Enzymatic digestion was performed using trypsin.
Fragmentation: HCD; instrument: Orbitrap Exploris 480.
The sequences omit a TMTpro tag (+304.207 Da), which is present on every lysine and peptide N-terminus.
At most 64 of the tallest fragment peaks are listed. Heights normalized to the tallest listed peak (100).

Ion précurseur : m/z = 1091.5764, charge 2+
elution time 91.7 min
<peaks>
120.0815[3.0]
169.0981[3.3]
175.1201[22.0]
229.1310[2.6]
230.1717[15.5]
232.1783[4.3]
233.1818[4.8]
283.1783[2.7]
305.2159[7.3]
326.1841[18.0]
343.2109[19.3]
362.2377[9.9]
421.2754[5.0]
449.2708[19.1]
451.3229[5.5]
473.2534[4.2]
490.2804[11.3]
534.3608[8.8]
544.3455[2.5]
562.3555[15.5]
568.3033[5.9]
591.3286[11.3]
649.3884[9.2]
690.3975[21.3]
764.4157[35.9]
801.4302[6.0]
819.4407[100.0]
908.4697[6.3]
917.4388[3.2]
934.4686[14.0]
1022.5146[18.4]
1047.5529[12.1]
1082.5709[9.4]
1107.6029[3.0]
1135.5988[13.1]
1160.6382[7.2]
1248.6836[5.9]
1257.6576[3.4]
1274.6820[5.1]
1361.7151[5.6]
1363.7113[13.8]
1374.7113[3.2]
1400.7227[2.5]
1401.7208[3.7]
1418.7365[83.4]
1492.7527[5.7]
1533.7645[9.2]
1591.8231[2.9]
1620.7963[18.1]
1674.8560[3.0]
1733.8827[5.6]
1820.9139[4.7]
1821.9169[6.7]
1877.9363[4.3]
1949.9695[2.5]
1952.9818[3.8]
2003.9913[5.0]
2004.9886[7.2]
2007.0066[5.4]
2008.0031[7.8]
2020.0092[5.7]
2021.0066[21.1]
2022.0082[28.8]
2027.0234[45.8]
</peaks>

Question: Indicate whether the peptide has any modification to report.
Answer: No, none to report.

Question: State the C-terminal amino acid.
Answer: Arginine, i.e. R.

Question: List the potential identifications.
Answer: {"GSISDGSNILDEVTFPAR": 0.99}

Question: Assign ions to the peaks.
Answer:
120.0815 → immonium F
169.0981 → int. PA
175.1201 → y1
229.1310 → y2-NH3
305.2159 → tag ion
326.1841 → y3-NH3
343.2109 → y3
362.2377 → b1
421.2754 → a2
449.2708 → b2
473.2534 → y4-NH3
490.2804 → y4
534.3608 → a3
544.3455 → b3-H2O
562.3555 → b3
591.3286 → y5
649.3884 → b4
690.3975 → y6
764.4157 → b5
801.4302 → y7-H2O
819.4407 → y7
908.4697 → b7
917.4388 → y8-NH3
934.4686 → y8
1022.5146 → b8
1047.5529 → y9
1082.5709 → precursor-H2O^2+
1107.6029 → a9
1135.5988 → b9
1160.6382 → y10
1248.6836 → b10
1257.6576 → y11-NH3
1274.6820 → y11
1361.7151 → y12
1363.7113 → b11
1400.7227 → y13-H2O
1401.7208 → y13-NH3
1418.7365 → y13
1492.7527 → b12
1533.7645 → y14
1591.8231 → b13
1620.7963 → y15
1674.8560 → b14-H2O
1733.8827 → y16
1820.9139 → y17
1821.9169 → b15-H2O

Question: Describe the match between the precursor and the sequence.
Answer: Calc. m/z 1091.5692, error +6.6 ppm.

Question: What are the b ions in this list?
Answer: b1, b2, b3, b4, b5, b7, b8, b9, b10, b11, b12 and b13.